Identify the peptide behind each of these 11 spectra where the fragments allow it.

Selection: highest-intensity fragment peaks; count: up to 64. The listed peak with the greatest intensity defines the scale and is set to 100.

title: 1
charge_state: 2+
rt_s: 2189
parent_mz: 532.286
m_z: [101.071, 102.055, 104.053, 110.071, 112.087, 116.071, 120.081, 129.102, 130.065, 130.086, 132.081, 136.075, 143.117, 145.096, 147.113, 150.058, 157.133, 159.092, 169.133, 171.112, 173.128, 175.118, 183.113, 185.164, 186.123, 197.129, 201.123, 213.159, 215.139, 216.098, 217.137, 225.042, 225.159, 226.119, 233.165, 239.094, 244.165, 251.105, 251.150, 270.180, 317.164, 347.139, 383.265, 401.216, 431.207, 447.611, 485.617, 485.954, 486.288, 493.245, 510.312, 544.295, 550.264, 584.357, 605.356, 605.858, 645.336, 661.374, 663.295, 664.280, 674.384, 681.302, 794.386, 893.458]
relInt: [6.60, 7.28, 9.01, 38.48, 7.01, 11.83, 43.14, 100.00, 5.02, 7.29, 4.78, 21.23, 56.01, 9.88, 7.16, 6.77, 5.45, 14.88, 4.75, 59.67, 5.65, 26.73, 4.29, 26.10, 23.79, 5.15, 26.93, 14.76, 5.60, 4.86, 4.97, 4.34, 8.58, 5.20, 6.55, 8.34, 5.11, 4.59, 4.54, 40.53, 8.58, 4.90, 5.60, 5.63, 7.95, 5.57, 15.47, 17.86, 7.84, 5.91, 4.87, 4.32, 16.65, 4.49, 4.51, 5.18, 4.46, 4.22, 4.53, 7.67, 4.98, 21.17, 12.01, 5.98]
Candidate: AVVLMGKNTM
Est. probability: 0.99
Close rivals: none in contention
PTMs: none | Explained intensity: 33% | Source protein: Large ribosomal subunit protein uL10 (RPLP0, P05388)
Annotation: 104.053 is immonium M, 143.117 is a2, 150.058 is y1, 171.112 is b2, 251.105 is y2, 270.180 is b3, 317.164 is int. MGK, 347.139 is y3-H2O, 383.265 is b4, 401.216 is int. GKNT, 431.207 is int. MGKN, 493.245 is y4, 550.264 is y5, 663.295 is y6-H2O, 664.280 is y6-NH3, 681.302 is y6, 794.386 is y7, 893.458 is y8

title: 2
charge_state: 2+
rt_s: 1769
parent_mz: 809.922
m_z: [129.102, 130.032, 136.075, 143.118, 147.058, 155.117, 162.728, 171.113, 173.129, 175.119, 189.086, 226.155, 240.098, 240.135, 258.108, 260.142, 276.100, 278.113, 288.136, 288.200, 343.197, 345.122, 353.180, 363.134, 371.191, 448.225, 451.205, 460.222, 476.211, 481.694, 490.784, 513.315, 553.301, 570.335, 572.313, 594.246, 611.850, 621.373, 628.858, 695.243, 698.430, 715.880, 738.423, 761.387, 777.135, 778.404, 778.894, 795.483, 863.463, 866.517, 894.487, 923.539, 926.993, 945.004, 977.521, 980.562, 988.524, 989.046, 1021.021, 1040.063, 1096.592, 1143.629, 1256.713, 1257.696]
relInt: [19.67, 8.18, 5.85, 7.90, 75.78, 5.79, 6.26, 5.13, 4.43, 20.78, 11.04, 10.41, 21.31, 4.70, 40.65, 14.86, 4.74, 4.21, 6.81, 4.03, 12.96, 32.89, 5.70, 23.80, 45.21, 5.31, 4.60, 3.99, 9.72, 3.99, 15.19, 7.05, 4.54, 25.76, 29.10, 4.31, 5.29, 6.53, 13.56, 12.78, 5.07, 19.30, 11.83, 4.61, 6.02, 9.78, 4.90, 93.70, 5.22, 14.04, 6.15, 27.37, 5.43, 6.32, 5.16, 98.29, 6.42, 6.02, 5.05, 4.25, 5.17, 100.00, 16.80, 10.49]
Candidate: STC(pam)IYGGAPKGPQIR
Est. probability: 0.90
Close rivals: none in contention
PTMs: propionamide on C3 | Explained intensity: 61%
Annotation: 136.075 is immonium Y, 175.119 is y1, 189.086 is b2, 226.155 is int. PK, 260.142 is int. C(pam)I-CO, 276.100 is int. TC(pam), 278.113 is int. YGG, 288.136 is int. C(pam)I, 288.200 is y2, 345.122 is b3-H2O, 363.134 is b3, 448.225 is a4, 476.211 is b4, 490.784 is y10++, 513.315 is y4, 570.335 is y5, 572.313 is y11++, 621.373 is int. PKGPQI, 628.858 is y12++, 698.430 is y6, 715.880 is y13++, 795.483 is y7, 866.517 is y8, 923.539 is y9, 980.562 is y10, 1143.629 is y11, 1256.713 is y12

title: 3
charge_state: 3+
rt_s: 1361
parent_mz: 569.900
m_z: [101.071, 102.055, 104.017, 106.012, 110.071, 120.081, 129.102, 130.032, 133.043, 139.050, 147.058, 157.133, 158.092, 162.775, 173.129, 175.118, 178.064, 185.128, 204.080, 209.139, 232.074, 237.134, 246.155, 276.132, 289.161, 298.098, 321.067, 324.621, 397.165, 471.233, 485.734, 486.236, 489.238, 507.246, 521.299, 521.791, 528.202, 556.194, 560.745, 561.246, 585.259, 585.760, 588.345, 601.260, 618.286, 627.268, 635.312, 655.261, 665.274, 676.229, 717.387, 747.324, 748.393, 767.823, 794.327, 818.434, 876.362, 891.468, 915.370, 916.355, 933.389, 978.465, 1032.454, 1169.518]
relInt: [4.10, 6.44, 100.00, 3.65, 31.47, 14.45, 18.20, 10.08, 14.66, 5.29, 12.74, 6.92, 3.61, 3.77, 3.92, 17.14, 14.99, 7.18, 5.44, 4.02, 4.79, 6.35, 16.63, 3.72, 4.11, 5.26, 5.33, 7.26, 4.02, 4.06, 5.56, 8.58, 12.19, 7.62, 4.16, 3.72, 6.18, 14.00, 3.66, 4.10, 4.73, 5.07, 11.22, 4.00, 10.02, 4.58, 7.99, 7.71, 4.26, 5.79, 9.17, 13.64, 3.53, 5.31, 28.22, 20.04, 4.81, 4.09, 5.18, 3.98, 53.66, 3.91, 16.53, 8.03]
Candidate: C(pam)GFC(cam)HVGEEENEAR
Est. probability: 0.75
Close rivals: none in contention
Annotation: 102.055 is immonium E, 110.071 is immonium H, 120.081 is immonium F, 133.043 is immonium C(cam), 147.058 is a1, 158.092 is y1-NH3, 175.118 is y1, 204.080 is a2, 232.074 is b2, 246.155 is y2, 397.165 is int. C(cam)HV, 471.233 is y4-H2O, 489.238 is y4, 585.259 is y10++, 585.760 is y10++ iso1, 601.260 is y5-NH3, 618.286 is y5, 665.274 is y11++, 676.229 is b5, 747.324 is y6, 876.362 is y7, 915.370 is y8-H2O, 916.355 is y8-NH3, 933.389 is y8, 1032.454 is y9, 1169.518 is y10

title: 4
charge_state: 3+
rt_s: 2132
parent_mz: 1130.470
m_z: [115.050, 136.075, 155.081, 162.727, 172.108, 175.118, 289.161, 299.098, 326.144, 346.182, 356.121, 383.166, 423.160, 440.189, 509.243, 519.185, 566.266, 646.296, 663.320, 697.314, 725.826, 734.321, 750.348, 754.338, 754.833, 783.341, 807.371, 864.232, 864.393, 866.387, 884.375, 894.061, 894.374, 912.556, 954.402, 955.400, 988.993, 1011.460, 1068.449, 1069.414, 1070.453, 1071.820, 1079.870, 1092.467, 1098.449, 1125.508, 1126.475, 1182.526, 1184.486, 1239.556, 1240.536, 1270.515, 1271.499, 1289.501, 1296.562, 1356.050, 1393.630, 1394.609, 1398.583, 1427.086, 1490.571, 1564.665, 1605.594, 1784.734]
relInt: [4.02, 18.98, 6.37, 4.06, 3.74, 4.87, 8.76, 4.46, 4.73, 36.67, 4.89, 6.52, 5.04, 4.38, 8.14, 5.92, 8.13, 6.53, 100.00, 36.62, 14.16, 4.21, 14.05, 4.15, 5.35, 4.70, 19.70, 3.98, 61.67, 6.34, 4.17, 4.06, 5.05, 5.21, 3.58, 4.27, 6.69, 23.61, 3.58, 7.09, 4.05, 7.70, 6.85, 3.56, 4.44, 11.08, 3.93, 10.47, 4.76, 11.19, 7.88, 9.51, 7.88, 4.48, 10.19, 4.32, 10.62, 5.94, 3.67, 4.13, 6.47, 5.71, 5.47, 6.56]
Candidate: GGSDGYGSGRGFGDGYN(deam)GYGGGPGGGNFGGSPGYGGGR
Est. probability: 0.90
Close rivals: none in contention
PTMs: deamidation on N17 | Explained intensity: 77% | Source protein: Heterogeneous nuclear ribonucleoproteins A2/B1 (HNRNPA2B1, P22626)
Annotation: 115.050 is b2, 136.075 is immonium Y, 155.081 is int. GP, 175.118 is y1, 289.161 is y3, 299.098 is b4-H2O, 346.182 is y4, 356.121 is b5-H2O, 383.166 is int. PGGGN, 509.243 is y5, 519.185 is b6-H2O, 566.266 is y6, 646.296 is y7-NH3, 663.320 is y7, 697.314 is y16++, 725.826 is y17++, 750.348 is y8, 754.338 is y18++, 807.371 is y9, 864.393 is y10, 884.375 is y21-NH3++, 894.374 is b10, 1011.460 is y11, 1098.449 is b12, 1125.508 is y12, 1182.526 is y13, 1239.556 is y14, 1270.515 is b14, 1296.562 is y15, 1393.630 is y16, 1398.583 is y31++, 1427.086 is y32++, 1490.571 is b16, 1564.665 is y19, 1605.594 is b17

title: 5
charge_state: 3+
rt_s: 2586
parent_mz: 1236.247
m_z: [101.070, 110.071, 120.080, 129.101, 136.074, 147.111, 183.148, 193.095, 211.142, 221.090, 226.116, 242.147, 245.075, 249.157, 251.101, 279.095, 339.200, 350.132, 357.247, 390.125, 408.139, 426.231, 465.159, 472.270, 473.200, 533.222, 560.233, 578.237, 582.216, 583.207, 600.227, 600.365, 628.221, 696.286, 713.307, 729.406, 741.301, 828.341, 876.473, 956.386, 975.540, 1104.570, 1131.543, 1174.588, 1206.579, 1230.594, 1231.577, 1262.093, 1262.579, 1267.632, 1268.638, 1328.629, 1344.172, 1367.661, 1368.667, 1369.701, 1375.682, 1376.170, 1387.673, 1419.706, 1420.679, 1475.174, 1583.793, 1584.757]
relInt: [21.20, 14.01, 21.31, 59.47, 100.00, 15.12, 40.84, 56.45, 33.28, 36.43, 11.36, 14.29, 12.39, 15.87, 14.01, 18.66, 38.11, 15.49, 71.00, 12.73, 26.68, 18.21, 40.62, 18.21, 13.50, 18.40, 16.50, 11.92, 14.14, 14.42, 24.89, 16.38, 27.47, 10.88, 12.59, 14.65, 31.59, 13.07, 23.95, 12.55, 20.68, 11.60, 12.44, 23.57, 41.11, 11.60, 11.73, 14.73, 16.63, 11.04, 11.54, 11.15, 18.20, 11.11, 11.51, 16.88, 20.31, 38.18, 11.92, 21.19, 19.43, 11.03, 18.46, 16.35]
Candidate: GYEDYLQSPLQ(deam)PLM(ox)DNLESQTYEVFEKDPIK
Est. probability: 0.85
Close rivals: none in contention
PTMs: deamidation on Q11 and oxidation on M14 | Explained intensity: 74% | Source protein: Protein arginine N-methyltransferase 5 (PRMT5, O14744)
Annotation: 101.070 is immonium Q, 120.080 is immonium F, 129.101 is y1-H2O, 136.074 is immonium Y, 147.111 is y1, 183.148 is int. PL-CO, 193.095 is a2, 211.142 is int. PL, 221.090 is b2, 242.147 is int. LQ, 245.075 is int. ED, 251.101 is int. DY-CO, 279.095 is int. DY, 350.132 is b3, 357.247 is y3, 390.125 is int. YED-H2O, 408.139 is int. YED, 426.231 is int. LQSP, 465.159 is b4, 472.270 is y4, 473.200 is int. PLM(ox)D, 600.227 is a5, 600.365 is y5, 628.221 is b5, 713.307 is a6, 729.406 is y6, 741.301 is b6, 876.473 is y7, 956.386 is b8, 975.540 is y8, 1104.570 is y9, 1206.579 is y20++, 1262.093 is y21-H2O++, 1262.579 is y21-NH3++, 1267.632 is y10, 1268.638 is y10 iso1, 1344.172 is y23-CH4SO++, 1367.661 is y23-NH3++, 1376.170 is y23++, 1475.174 is y25-NH3++, 1583.793 is y13

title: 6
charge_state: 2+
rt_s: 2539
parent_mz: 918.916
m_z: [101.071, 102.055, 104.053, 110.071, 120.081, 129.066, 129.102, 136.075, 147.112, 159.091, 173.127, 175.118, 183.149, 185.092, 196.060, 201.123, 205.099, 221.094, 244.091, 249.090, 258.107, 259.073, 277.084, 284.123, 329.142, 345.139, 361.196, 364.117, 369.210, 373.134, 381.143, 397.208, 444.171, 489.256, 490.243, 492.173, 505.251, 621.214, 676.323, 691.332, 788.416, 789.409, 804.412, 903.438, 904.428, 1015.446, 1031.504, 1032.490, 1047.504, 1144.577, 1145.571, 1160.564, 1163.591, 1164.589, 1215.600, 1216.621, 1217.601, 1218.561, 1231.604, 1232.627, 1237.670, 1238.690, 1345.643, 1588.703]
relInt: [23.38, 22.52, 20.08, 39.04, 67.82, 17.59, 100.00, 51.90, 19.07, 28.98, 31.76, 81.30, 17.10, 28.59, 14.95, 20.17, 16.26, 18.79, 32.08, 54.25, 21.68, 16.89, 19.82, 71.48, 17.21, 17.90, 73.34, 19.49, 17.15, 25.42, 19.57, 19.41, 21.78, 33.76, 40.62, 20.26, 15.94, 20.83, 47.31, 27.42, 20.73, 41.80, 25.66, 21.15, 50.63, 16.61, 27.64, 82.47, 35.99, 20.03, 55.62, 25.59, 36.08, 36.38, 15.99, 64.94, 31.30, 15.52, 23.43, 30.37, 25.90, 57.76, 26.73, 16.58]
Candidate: M(ox)TDQEAIQDLWQ(deam)WR
Est. probability: 0.95
Close rivals: none in contention
PTMs: oxidation on M1 and deamidation on Q12 | Explained intensity: 44% | Source protein: Nucleophosmin (NPM1, P06748)
Annotation: 101.071 is immonium Q, 102.055 is immonium E, 104.053 is immonium M, 159.091 is immonium W, 175.118 is y1, 185.092 is b2-CH4SO, 221.094 is a2, 249.090 is b2, 329.142 is int. QEA, 345.139 is int. TDQ, 361.196 is y2, 364.117 is b3, 373.134 is int. DQE, 444.171 is int. DQEA, 490.243 is y3, 492.173 is b4, 621.214 is b5, 676.323 is y4, 789.409 is y5, 904.428 is y6, 1015.446 is y7-NH3, 1032.490 is y7, 1145.571 is y8, 1216.621 is y9, 1345.643 is y10

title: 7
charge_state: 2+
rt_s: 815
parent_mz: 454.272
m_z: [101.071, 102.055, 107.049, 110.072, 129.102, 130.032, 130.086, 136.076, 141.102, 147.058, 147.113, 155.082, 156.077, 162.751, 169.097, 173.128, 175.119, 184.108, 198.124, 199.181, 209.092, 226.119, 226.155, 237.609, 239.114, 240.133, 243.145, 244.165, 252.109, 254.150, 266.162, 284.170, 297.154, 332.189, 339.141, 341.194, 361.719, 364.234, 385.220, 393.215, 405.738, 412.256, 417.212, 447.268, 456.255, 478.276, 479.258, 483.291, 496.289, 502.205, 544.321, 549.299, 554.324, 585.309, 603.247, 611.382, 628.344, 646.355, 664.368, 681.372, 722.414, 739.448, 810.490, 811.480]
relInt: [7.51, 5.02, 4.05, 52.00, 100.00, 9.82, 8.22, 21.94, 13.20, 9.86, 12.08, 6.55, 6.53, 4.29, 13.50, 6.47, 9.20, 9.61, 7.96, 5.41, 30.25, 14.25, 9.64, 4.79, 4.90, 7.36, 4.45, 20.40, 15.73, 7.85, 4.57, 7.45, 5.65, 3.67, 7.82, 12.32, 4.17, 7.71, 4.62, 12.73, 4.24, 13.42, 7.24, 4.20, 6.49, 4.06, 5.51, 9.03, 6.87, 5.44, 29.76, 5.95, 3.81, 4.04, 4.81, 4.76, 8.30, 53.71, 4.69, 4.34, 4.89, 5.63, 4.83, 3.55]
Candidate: PAQKAPAPK
Est. probability: 0.99
Close rivals: none in contention
PTMs: none | Explained intensity: 45% | Source protein: Large ribosomal subunit protein eL14 (RPL14, P50914)
Annotation: 101.071 is immonium Q, 129.102 is y1-H2O, 130.086 is y1-NH3, 141.102 is a2, 147.113 is y1, 169.097 is b2, 226.155 is y2-H2O, 240.133 is b5-NH3++, 244.165 is y2, 297.154 is b3, 361.719 is y7-NH3++, 405.738 is y8++, 412.256 is y4, 478.276 is b5-H2O, 479.258 is b5-NH3, 483.291 is y5, 496.289 is b5, 611.382 is y6, 646.355 is b7-H2O, 664.368 is b7, 722.414 is y7-NH3, 739.448 is y7, 810.490 is y8

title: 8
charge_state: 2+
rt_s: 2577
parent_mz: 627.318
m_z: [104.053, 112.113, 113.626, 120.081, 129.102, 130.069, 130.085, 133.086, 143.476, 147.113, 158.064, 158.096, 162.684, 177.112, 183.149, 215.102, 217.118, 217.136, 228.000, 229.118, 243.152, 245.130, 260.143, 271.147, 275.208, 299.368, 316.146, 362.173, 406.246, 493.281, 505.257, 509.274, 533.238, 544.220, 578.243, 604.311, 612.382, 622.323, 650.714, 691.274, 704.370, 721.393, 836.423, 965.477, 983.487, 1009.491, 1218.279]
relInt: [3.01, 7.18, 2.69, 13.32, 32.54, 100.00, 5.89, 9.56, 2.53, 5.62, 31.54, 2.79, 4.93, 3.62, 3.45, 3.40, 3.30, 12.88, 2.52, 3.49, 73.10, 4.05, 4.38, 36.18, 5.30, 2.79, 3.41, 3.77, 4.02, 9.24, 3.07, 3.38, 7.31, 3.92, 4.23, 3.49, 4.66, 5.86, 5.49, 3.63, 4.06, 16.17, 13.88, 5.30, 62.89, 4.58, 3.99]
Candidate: (+26)-MIFDVESMKK
Est. probability: 0.85
Close rivals: none in contention
PTMs: an acetaldehyde adduct on the N-terminus | Explained intensity: 82% | Source protein: Poly [ADP-ribose] polymerase 1 (PARP1, P09874)
Annotation: 104.053 is immonium M, 120.081 is immonium F, 129.102 is y1-H2O, 130.069 is a1, 130.085 is y1-NH3, 147.113 is y1, 158.064 is b1, 215.102 is int. DV, 229.118 is int. VE, 243.152 is a2, 260.143 is int. MK, 271.147 is b2, 275.208 is y2, 362.173 is int. FDV, 406.246 is y3, 493.281 is y4, 533.238 is b4, 604.311 is y5-H2O, 622.323 is y5, 704.370 is y6-NH3, 721.393 is y6, 836.423 is y7, 965.477 is y8-H2O, 983.487 is y8

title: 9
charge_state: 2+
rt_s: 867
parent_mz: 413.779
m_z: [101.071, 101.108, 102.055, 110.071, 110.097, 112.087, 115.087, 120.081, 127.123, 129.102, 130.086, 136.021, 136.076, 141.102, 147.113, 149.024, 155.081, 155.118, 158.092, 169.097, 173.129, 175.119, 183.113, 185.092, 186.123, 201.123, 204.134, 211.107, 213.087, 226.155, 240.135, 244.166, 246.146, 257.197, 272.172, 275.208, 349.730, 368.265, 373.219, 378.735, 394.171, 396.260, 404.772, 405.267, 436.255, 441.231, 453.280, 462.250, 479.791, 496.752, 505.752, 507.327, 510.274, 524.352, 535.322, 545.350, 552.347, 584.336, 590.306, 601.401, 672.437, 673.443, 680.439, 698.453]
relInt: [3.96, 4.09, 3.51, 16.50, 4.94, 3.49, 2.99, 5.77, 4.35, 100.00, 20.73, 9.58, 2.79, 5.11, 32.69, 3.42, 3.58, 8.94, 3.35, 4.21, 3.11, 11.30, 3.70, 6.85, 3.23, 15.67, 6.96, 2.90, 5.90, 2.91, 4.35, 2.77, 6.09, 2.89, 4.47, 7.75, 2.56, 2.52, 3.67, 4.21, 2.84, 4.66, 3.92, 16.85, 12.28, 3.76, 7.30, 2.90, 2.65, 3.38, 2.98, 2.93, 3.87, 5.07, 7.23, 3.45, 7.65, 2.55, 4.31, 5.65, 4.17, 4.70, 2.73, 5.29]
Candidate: (+26)-KAAVGVKK
Est. probability: 0.85
Close rivals: none in contention
PTMs: an acetaldehyde adduct on the N-terminus | Explained intensity: 56% | Source protein: Large ribosomal subunit protein uL4 (RPL4, P36578)
Annotation: 101.108 is immonium K, 127.123 is a1, 129.102 is y1-H2O, 130.086 is y1-NH3, 147.113 is y1, 155.118 is b1, 226.155 is b2, 257.197 is y2-H2O, 275.208 is y2, 368.265 is a4, 396.260 is b4, 404.772 is precursor-H2O++, 405.267 is precursor-NH3++, 436.255 is b5-NH3, 453.280 is b5, 524.352 is a6, 535.322 is b6-NH3, 552.347 is b6, 601.401 is y6, 672.437 is y7, 680.439 is b7

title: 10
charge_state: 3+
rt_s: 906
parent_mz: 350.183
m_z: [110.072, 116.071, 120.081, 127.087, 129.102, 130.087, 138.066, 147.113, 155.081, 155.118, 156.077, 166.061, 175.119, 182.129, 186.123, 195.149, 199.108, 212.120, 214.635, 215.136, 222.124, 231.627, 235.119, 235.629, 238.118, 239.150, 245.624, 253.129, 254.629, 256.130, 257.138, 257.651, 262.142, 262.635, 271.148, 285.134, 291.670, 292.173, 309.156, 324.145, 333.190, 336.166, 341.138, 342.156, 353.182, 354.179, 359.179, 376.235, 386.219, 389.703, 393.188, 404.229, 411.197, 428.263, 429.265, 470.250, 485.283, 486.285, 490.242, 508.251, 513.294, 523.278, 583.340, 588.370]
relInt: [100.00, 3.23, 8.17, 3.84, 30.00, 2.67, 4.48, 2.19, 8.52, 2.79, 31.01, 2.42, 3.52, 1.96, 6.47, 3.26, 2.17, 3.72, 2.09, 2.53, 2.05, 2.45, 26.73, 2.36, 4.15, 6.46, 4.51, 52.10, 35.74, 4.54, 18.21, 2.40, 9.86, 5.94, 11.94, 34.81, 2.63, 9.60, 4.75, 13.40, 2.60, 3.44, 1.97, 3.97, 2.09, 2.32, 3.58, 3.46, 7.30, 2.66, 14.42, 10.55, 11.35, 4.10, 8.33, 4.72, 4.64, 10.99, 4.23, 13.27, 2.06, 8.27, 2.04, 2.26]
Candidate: HFGKAPGTPH
Est. probability: 0.99
Close rivals: none in contention
PTMs: none | Explained intensity: 77% | Source protein: Large ribosomal subunit protein eL18 (RPL18, Q07020)
Annotation: 110.072 is immonium H, 120.081 is immonium F, 127.087 is int. PG-CO, 138.066 is y1-H2O, 155.081 is int. PG, 156.077 is y1, 186.123 is int. GK, 199.108 is int. TP, 235.119 is y2-H2O, 235.629 is b4++, 238.118 is int. PGT-H2O, 245.624 is y5-H2O++, 253.129 is y2, 254.629 is y5++, 256.130 is int. PGT, 257.138 is a2, 262.142 is b5-H2O++, 262.635 is b5-NH3++, 271.148 is b5++, 285.134 is b2, 324.145 is b3-H2O, 333.190 is int. FGK, 336.166 is y3-H2O, 342.156 is b3, 353.182 is int. PGTP, 354.179 is y3, 389.703 is b8-H2O++, 393.188 is y4-H2O, 404.229 is int. FGKA, 411.197 is y4, 470.250 is b4, 490.242 is y5-H2O, 508.251 is y5, 523.278 is b5-H2O

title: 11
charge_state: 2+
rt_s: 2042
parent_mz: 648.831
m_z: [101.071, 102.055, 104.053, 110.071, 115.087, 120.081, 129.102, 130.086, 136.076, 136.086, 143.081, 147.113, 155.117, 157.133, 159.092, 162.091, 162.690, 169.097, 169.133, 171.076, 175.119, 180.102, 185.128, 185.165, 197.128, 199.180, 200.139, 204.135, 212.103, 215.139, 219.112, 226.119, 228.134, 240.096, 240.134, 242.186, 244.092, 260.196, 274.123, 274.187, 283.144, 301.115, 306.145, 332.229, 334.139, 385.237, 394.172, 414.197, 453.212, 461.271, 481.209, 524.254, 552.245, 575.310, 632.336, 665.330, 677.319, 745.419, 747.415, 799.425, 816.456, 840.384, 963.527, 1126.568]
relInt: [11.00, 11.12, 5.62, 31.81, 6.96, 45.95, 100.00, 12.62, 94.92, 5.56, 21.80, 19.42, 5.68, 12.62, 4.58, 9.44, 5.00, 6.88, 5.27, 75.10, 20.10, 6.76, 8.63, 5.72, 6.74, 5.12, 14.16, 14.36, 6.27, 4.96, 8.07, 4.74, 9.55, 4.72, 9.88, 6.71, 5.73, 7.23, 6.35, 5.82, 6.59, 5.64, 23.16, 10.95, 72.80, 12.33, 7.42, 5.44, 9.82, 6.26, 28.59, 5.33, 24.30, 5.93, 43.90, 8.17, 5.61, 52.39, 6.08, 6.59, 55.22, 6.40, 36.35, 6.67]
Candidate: (+26)-SGYFALGNEKGK
Est. probability: 0.85
Close rivals: none in contention
PTMs: an acetaldehyde adduct on the N-terminus | Explained intensity: 75% | Source protein: U3 small nucleolar RNA-associated protein 18 homolog (UTP18, Q9Y5J1)
Annotation: 102.055 is immonium E, 120.081 is immonium F, 129.102 is y1-H2O, 130.086 is y1-NH3, 136.076 is immonium Y, 143.081 is a2, 147.113 is y1, 157.133 is int. AL-CO, 171.076 is b2, 185.128 is int. AL, 204.135 is y2, 219.112 is int. FA, 244.092 is int. NE, 301.115 is int. GNE, 306.145 is a3, 332.229 is y3, 334.139 is b3, 414.197 is int. LGNE, 453.212 is a4, 461.271 is y4, 481.209 is b4, 524.254 is a5, 552.245 is b5, 575.310 is y5, 632.336 is y6, 665.330 is b6, 745.419 is y7, 799.425 is y8-NH3, 816.456 is y8, 963.527 is y9

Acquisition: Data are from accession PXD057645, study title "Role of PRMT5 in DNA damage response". Origin (species): Homo sapiens. The study examines PRMT5, a symmetric arginine dimethyltransferase, and its interacting nuclear and mitochondrial proteins in human cells, and evaluates arginine methylation of these partners. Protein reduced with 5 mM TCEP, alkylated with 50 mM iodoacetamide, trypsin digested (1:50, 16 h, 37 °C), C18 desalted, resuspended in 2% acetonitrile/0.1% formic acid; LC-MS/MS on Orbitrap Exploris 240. Proteolytic enzyme: trypsin. Instrument = Orbitrap Exploris 240; fragmentation = HCD.